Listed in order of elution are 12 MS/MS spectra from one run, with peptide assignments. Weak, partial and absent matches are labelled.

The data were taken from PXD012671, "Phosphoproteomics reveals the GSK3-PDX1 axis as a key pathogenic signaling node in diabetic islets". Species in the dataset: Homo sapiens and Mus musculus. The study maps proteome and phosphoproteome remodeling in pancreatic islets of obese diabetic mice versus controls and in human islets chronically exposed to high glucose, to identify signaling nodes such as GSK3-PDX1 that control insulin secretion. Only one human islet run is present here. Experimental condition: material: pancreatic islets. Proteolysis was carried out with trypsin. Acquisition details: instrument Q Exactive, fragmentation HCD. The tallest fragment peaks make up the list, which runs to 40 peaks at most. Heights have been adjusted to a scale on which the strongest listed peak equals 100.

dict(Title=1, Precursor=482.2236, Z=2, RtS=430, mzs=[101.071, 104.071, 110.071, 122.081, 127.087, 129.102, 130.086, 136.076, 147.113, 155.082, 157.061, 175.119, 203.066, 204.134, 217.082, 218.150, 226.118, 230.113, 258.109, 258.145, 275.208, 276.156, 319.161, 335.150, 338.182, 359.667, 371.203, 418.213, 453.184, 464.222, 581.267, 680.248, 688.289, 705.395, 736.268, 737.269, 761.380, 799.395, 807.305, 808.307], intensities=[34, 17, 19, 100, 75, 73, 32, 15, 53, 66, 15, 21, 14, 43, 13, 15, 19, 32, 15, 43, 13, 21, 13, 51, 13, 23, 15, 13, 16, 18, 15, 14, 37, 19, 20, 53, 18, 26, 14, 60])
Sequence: SDDVRDEK
Est. probability: 45%
Other candidates: n/a
Precursor neutral mass: 962.433 Da
Matched peaks:
| m/z | ion |
|---|---|
| 129.102 | y1-H2O |
| 130.086 | y1-NH3 |
| 147.113 | y1 |
| 203.066 | b2 |
| 258.145 | y2-H2O |
| 276.156 | y2 |
| 688.289 | b6 |
| 761.380 | y6 |

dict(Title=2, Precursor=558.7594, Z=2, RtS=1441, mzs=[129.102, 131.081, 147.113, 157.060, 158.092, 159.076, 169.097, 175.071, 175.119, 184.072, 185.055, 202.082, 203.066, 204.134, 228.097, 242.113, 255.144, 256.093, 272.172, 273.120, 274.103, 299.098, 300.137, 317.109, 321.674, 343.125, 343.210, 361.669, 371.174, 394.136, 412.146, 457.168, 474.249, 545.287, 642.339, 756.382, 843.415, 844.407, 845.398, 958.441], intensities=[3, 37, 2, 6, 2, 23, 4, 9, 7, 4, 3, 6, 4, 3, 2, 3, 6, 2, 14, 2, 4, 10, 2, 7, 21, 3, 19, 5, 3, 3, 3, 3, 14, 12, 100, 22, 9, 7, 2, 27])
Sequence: SAN[Deamidated]SNPAMAPR
Est. probability: 98%
Other candidates: n/a
Modifications: deamidation on N3
Formula: C44H73N15O17S
Monoisotopic mass: 1115.5030 Da
Mass error: +1.2 ppm
Precursor neutral mass: 1115.504 Da
Matched peaks:
| m/z | ion |
|---|---|
| 131.081 | a2 |
| 158.092 | y1-NH3 |
| 159.076 | b2 |
| 169.097 | PA internal |
| 175.071 | N[Deamidated]S-CO internal |
| 175.119 | y1 |
| 184.072 | SN-H2O internal |
| 185.055 | N[Deamidated]S-H2O internal |
| 202.082 | SN internal |
| 203.066 | N[Deamidated]S internal |
| 255.144 | y2-NH3 |
| 256.093 | b3-H2O |
| 272.172 | y2 |
| 274.103 | b3 |
| 299.098 | N[Deamidated]SN-H2O internal |
| 300.137 | PAM internal |
| 317.109 | N[Deamidated]SN internal |
| 321.674 | y6²⁺ |
| 343.125 | b4-H2O |
| 343.210 | y3 |
| 371.174 | PAMA internal |
| 457.168 | b5-H2O |
| 474.249 | y4 |
| 545.287 | y5 |
| 642.339 | y6 |
| 756.382 | y7 |
| 843.415 | y8 |
| 958.441 | y9 |

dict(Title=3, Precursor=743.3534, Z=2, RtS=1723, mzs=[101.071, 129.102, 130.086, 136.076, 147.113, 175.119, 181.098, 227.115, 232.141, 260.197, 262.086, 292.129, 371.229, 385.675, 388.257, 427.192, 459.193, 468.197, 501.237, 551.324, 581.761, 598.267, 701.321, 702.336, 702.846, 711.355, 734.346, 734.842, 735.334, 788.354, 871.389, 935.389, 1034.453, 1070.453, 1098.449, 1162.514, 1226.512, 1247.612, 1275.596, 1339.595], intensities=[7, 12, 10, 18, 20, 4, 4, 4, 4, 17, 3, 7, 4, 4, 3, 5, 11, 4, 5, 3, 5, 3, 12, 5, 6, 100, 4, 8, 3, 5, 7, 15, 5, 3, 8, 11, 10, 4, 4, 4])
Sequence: [Carbamidomethyl]-SRAEAESM[Oxidation]YQIK
Est. probability: 40%
Other candidates: SRAE[Carbamidomethyl]AESM[Oxidation]YQIK (confidence 15%)
Precursor neutral mass: 1484.692 Da
Matched peaks (top candidate):
| m/z | ion |
|---|---|
| 101.071 | immonium Q |
| 129.102 | y1-H2O |
| 130.086 | y1-NH3 |
| 136.076 | immonium Y |
| 147.113 | y1 |
| 260.197 | y2 |
| 292.129 | YQ internal |
| 371.229 | y3-NH3 |
| 385.675 | b7-H2O²⁺ |
| 388.257 | y3 |
| 459.193 | b8-H2O²⁺ |
| 468.197 | b8²⁺ |
| 501.237 | b4 |
| 551.324 | y4 |
| 701.321 | b6 |
| 711.355 | prec-CH4SO²⁺ |
| 734.346 | prec-H2O²⁺ |
| 734.842 | prec-NH3²⁺ |
| 788.354 | b7 |
| 871.389 | b8-CH4SO |
| 935.389 | b8 |
| 1034.453 | b9-CH4SO |
| 1070.453 | a9 |
| 1098.449 | b9 |
| 1162.514 | b10-CH4SO |
| 1226.512 | b10 |
| 1275.596 | b11-CH4SO |
| 1339.595 | b11 |

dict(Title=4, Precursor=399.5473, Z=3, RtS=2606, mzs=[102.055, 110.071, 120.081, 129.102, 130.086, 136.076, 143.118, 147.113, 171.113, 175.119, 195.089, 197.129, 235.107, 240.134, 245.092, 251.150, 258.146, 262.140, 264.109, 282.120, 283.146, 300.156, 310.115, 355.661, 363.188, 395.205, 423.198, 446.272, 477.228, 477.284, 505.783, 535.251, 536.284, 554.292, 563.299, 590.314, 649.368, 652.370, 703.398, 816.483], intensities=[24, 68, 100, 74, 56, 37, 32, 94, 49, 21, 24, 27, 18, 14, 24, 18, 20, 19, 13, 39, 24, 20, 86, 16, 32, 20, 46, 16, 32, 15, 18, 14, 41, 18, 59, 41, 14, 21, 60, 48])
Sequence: AN[Deamidated]GHLLLNSEK
Est. probability: 99%
Other candidates: n/a
Modifications: deamidation on N2
Formula: C51H85N15O18
Monoisotopic mass: 1195.6197 Da
Mass error: +0.3 ppm
Precursor neutral mass: 1195.620 Da
Matched peaks:
| m/z | ion |
|---|---|
| 102.055 | immonium E |
| 110.071 | immonium H |
| 129.102 | y1-H2O |
| 130.086 | y1-NH3 |
| 147.113 | y1 |
| 258.146 | y2-H2O |
| 310.115 | N[Deamidated]GH internal |
| 363.188 | y3 |
| 423.198 | N[Deamidated]GHL internal |
| 477.228 | y4 |
| 505.783 | y9²⁺ |
| 554.292 | y10-H2O²⁺ |
| 563.299 | y10²⁺ |
| 590.314 | y5 |
| 703.398 | y6 |
| 816.483 | y7 |

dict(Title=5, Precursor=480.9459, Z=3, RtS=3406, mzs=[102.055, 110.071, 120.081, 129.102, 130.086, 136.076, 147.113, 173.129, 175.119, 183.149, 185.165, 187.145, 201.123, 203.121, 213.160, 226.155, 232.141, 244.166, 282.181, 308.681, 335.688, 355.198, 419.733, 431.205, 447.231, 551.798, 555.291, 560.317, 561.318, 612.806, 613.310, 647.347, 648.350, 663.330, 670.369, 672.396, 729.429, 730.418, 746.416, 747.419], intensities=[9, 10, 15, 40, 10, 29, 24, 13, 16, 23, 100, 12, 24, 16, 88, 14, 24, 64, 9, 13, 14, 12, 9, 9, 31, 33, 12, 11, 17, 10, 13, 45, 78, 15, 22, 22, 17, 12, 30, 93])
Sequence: KPLPD[Dehydrated]HVSIVEPK
Est. probability: 85%
Other candidates: n/a
Modifications: dehydration on D5
Formula: C67H109N17O18
Monoisotopic mass: 1439.8136 Da
Mass error: +1.5 ppm
Precursor neutral mass: 1439.816 Da
Matched peaks:
| m/z | ion |
|---|---|
| 102.055 | immonium E |
| 110.071 | immonium H |
| 129.102 | y1-H2O |
| 130.086 | y1-NH3 |
| 147.113 | y1 |
| 226.155 | b2 |
| 244.166 | y2 |
| 335.688 | b6²⁺ |
| 355.198 | y3-H2O |
| 419.733 | b8-H2O²⁺ |
| 431.205 | PD[Dehydrated]HV internal |
| 551.798 | y10²⁺ |
| 648.350 | y12-NH3²⁺ |
| 670.369 | b6 |
| 672.396 | y6 |

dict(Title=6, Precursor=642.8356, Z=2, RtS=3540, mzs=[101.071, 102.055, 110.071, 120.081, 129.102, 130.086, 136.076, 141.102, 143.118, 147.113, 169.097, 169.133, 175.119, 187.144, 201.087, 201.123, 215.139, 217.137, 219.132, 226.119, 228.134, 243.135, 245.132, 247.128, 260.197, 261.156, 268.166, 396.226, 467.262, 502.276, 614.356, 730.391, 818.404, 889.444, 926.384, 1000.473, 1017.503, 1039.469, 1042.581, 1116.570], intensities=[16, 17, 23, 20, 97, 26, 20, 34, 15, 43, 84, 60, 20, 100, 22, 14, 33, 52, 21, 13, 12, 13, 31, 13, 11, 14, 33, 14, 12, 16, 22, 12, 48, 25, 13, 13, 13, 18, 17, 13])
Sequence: PAVQAPWSTAEK
Est. probability: 90%
Other candidates: n/a
Modifications: none
Formula: C58H89N15O18
Monoisotopic mass: 1283.6510 Da
Mass error: +4.4 ppm
Protein's organism: Homo sapiens
Precursor neutral mass: 1283.657 Da
Matched peaks:
| m/z | ion |
|---|---|
| 101.071 | immonium Q |
| 102.055 | immonium E |
| 129.102 | y1-H2O |
| 130.086 | y1-NH3 |
| 141.102 | a2 |
| 147.113 | y1 |
| 169.097 | b2 |
| 268.166 | b3 |
| 396.226 | b4 |
| 467.262 | b5 |
| 818.404 | y7 |
| 889.444 | y8 |
| 1000.473 | y9-NH3 |
| 1017.503 | y9 |
| 1116.570 | y10 |

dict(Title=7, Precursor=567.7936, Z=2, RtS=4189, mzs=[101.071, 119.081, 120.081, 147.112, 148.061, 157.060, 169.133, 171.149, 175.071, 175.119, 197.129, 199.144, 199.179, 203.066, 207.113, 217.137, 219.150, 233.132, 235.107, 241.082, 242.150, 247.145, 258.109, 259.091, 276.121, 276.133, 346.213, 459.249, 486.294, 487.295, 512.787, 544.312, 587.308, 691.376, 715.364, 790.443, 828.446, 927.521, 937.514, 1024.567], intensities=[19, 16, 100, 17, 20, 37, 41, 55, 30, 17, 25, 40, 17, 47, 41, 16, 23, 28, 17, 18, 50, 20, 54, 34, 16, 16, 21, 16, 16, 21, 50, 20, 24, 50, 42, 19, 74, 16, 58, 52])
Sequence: FQSAAIGALQE
Est. probability: 60%
Other candidates: n/a
Precursor neutral mass: 1133.573 Da
Matched peaks:
| m/z | ion |
|---|---|
| 101.071 | immonium Q |
| 120.081 | immonium F |
| 148.061 | y1 |
| 258.109 | y2-H2O |
| 259.091 | y2-NH3 |
| 276.121 | y2 |
| 276.133 | b2 |

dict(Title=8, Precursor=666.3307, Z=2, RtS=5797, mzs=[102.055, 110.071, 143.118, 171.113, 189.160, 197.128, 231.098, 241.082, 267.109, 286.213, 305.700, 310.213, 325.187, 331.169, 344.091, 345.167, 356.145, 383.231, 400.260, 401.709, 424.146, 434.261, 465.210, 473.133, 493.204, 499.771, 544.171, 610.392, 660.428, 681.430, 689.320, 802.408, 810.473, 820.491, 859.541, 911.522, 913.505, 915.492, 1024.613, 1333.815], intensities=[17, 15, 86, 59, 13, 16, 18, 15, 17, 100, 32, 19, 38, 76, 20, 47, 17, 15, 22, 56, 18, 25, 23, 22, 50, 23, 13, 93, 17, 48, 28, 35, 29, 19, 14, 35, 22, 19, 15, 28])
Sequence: C[Pyro-carbamidomethyl]AEEAQLISSLK
Est. probability: 40%
Other candidates: n/a
Precursor neutral mass: 1330.647 Da
Matched peaks:
| m/z | ion |
|---|---|
| 102.055 | immonium E |
| 344.091 | b3 |
| 434.261 | y4 |
| 473.133 | b4 |
| 544.171 | b5 |
| 660.428 | y6 |

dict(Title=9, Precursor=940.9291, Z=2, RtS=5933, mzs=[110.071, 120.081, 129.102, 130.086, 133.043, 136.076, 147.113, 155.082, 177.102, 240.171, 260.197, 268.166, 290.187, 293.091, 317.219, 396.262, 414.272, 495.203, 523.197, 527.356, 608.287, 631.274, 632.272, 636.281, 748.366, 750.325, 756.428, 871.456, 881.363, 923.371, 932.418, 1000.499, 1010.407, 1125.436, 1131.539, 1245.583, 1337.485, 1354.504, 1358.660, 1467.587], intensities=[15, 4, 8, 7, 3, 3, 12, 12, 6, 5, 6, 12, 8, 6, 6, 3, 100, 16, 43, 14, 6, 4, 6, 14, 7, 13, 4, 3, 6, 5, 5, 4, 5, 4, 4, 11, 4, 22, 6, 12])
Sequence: C[Pyro-carbamidomethyl]LEHLNMEDNDIPGIK
Est. probability: 70%
Other candidates: n/a
Precursor neutral mass: 1879.844 Da
Matched peaks:
| m/z | ion |
|---|---|
| 110.071 | immonium H |
| 129.102 | y1-H2O |
| 130.086 | y1-NH3 |
| 147.113 | y1 |
| 155.082 | PG internal |
| 260.197 | y2 |
| 268.166 | IPG internal |
| 317.219 | y3 |
| 396.262 | y4-H2O |
| 414.272 | y4 |
| 495.203 | a4 |
| 523.197 | b4 |
| 527.356 | y5 |
| 608.287 | a5 |
| 636.281 | b5 |
| 748.366 | y13²⁺ |
| 750.325 | b6 |
| 756.428 | y7 |
| 871.456 | y8 |
| 881.363 | b7 |
| 932.418 | prec-NH3²⁺ |
| 1000.499 | y9 |
| 1010.407 | b8 |
| 1125.436 | b9 |
| 1131.539 | y10 |
| 1245.583 | y11 |
| 1337.485 | b11-NH3 |
| 1354.504 | b11 |
| 1358.660 | y12 |
| 1467.587 | b12 |

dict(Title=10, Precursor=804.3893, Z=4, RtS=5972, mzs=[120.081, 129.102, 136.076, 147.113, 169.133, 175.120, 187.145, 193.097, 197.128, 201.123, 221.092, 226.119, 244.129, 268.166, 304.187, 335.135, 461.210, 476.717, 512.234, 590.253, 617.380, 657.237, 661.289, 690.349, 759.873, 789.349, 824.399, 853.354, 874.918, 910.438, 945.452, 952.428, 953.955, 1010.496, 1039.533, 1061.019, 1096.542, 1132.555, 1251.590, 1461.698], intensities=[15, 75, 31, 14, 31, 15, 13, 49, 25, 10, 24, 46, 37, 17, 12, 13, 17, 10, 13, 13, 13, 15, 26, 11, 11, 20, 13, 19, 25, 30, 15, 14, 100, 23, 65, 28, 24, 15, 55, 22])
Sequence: PVPEEGEDVAATISATETLSEEEQEELRR
Est. probability: 90%
Other candidates: n/a
Modifications: none
Formula: C133H216N36O56
Monoisotopic mass: 3213.5161 Da
Mass error: +3.7 ppm
Protein's organism: Homo sapiens
Precursor neutral mass: 3213.528 Da
Matched peaks:
| m/z | ion |
|---|---|
| 169.133 | a2 |
| 175.120 | y1 |
| 197.128 | b2 |
| 226.119 | AAT-H2O internal |
| 244.129 | AAT internal |
| 657.237 | PEEGED internal |
| 759.873 | y12²⁺ |
| 824.399 | y13²⁺ |
| 853.354 | b8 |
| 874.918 | y14²⁺ |
| 910.438 | y15²⁺ |
| 952.428 | b9 |
| 953.955 | y16²⁺ |
| 1010.496 | y17²⁺ |
| 1061.019 | y18²⁺ |
| 1096.542 | y19²⁺ |

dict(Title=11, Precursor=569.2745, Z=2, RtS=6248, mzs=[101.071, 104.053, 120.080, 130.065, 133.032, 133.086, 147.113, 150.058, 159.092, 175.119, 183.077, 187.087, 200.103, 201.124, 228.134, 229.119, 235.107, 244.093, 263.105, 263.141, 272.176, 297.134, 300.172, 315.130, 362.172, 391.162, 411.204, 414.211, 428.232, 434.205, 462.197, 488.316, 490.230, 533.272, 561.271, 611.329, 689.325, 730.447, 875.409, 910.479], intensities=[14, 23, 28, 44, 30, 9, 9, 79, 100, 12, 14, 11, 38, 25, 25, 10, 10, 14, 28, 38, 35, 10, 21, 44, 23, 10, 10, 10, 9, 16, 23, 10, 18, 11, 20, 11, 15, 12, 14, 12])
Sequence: AQDFVQWLM
Est. probability: 99%
Other candidates: n/a
Modifications: none
Formula: C53H76N12O14S
Monoisotopic mass: 1136.5325 Da
Mass error: +1.7 ppm
Precursor neutral mass: 1136.534 Da
Matched peaks:
| m/z | ion |
|---|---|
| 101.071 | immonium Q |
| 104.053 | immonium M |
| 120.080 | immonium F |
| 150.058 | y1 |
| 159.092 | immonium W |
| 183.077 | b2-NH3 |
| 200.103 | b2 |
| 228.134 | VQ internal |
| 244.093 | QD internal |
| 263.141 | y2 |
| 272.176 | WL-CO internal |
| 300.172 | WL internal |
| 315.130 | b3 |
| 362.172 | DFV internal |
| 391.162 | QDF internal |
| 414.211 | VQW internal |
| 428.232 | QWL internal |
| 434.205 | a4 |
| 462.197 | b4 |
| 490.230 | QDFV internal |
| 533.272 | a5 |
| 561.271 | b5 |
| 689.325 | b6 |
| 875.409 | b7 |

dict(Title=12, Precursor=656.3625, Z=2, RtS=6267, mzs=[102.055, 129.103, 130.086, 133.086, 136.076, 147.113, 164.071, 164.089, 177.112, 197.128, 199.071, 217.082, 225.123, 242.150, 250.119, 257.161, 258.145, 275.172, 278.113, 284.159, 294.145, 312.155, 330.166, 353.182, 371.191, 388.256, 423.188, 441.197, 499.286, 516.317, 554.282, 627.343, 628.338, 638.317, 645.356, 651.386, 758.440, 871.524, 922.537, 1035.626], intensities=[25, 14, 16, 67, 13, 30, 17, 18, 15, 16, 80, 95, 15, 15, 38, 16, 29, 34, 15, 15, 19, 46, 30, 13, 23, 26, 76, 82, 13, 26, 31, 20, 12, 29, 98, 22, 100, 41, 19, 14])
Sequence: ELSE[Dehydrated]LIEQLQK
Est. probability: 50%
Other candidates: ELS[Dehydrated]ELIEQLQK (confidence 20%); E[Dehydrated]LSELIEQLQK (confidence 20%)
Protein's organism: Homo sapiens
Precursor neutral mass: 1310.710 Da
Matched peaks (top candidate):
| m/z | ion |
|---|---|
| 102.055 | a1 |
| 129.103 | y1-H2O |
| 130.086 | y1-NH3 |
| 147.113 | y1 |
| 199.071 | SE[Dehydrated] internal |
| 225.123 | b2-H2O |
| 242.150 | QL internal |
| 257.161 | y2-H2O |
| 258.145 | y2-NH3 |
| 275.172 | y2 |
| 312.155 | b3-H2O |
| 330.166 | b3 |
| 353.182 | IEQ-H2O internal |
| 371.191 | IEQ internal |
| 388.256 | y3 |
| 423.188 | b4-H2O |
| 441.197 | b4 |
| 499.286 | y4-NH3 |
| 516.317 | y4 |
| 554.282 | b5 |
| 627.343 | y5-H2O |
| 645.356 | y5 |
| 758.440 | y6 |
| 871.524 | y7 |